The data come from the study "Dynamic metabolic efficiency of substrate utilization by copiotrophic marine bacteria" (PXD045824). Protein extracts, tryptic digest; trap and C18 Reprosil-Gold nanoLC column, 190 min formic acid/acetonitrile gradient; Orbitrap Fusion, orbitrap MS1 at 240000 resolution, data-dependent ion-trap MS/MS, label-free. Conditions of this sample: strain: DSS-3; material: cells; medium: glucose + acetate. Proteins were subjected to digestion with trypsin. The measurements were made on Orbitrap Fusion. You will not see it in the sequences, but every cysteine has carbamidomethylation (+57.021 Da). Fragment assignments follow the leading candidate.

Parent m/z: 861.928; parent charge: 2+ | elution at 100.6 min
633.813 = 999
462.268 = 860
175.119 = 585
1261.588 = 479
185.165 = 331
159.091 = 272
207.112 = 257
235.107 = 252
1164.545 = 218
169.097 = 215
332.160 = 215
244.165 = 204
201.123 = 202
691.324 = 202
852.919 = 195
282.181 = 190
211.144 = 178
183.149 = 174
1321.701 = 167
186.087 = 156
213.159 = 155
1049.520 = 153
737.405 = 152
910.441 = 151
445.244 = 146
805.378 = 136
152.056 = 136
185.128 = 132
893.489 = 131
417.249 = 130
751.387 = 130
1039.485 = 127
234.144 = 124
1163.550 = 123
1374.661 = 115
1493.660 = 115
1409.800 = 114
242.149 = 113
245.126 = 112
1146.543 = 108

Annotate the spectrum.
y1 +R = 175.119; y4 +TVS = 462.268; y7 +WFD = 910.441; y8 +E = 1039.485; y10²⁺ +AR = 633.813; y11²⁺ +D = 691.324; y13²⁺ +VE = 805.378; b2 +LV = 213.159; b9 = 1146.543; b10 +D = 1261.588; y2-NH3 = 245.126; y4-NH3 = 445.244; y12-NH3 = 1493.660; a2 = 185.165; parent-H2O²⁺ = 852.919; internal-TV = 201.123; imm. W = 159.091

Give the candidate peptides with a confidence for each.
LVEDAREWFDTVSR
Posterior probability: 99%

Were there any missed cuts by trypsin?
1 in total, after R6.

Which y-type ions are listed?
y1, y4, y7, y8, y10, y11 and y13.